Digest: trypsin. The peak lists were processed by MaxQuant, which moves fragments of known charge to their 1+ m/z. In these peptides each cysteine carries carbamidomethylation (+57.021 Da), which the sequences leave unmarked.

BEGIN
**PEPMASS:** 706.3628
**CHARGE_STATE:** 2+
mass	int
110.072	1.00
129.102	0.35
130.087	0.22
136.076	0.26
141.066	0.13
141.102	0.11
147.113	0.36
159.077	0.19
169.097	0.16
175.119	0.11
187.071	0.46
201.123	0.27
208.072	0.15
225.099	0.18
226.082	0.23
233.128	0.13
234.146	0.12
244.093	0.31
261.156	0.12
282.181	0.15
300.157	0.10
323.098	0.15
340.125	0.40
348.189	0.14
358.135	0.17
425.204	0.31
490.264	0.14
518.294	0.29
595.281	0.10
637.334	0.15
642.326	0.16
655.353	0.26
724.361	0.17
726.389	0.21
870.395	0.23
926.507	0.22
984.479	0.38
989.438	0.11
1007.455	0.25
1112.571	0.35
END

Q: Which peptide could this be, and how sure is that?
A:
#1 GEIGESLAHGINSK	99%

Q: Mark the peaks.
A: {"immonium H": 110.072, "y1-H2O": 129.102, "y1-NH3": 130.087, "y1": 147.113, "a2": 159.077, "b2": 187.071, "internal-SL": 201.123, "y2": 234.146, "b3": 300.157, "y3": 348.189, "y5": 518.294, "y6": 655.353, "y7": 726.389, "y9": 926.507, "y11": 1112.571}

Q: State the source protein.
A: Collagen alpha-1(IV) chain (LOC118273020, A0A9R0ENF3, Spodoptera frugiperda), residues 721 to 734; the same sequence is also encoded elsewhere (other genes: 1).

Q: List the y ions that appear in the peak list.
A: y1, y2, y3, y5, y6, y7, y9 and y11.

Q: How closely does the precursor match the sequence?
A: The calculated value is m/z 706.3624, and the resulting error is +0.5 ppm.